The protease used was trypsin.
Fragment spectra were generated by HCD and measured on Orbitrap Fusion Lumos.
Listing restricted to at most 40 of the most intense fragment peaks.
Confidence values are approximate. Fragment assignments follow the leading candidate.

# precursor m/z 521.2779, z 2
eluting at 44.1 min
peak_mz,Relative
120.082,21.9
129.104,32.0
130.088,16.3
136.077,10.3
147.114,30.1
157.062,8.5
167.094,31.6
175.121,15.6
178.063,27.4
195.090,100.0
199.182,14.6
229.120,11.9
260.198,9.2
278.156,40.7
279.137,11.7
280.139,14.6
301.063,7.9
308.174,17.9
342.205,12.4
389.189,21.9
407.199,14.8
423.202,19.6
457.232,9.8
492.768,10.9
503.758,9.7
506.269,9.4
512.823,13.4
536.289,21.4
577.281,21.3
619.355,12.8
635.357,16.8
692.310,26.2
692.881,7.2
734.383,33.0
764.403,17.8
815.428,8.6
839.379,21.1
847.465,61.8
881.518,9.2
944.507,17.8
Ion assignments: 147.114 = y1 +K, 278.156 = y2 +M, 407.199 = y3 +E, 506.269 = y4 +V, 619.355 = y5 +L, 734.383 = y6 +D, 847.465 = y7 +I, 492.768 = y8(2+) +H, 195.090 = b2 +GH, 308.174 = b3 +I, 423.202 = b4 +D, 536.289 = b5 +L, 635.357 = b6 +V, 764.403 = b7 +E, 129.104 = y1-18, 130.088 = y1-17, 389.189 = y3-18, 167.094 = a2, 229.120 = int ID, 342.205 = int IDL, 457.232 = int DLVE
Peptide call: GHIDLVEMK
Match confidence: 99%
Competing matches: none
Monoisotopic mass: 1040.5325 Da
Precursor mass error: +8.4 ppm
Intensity explained: 66%
Backbone bonds with an ion: 8 of 8
Neutral mass: 1040.541 Da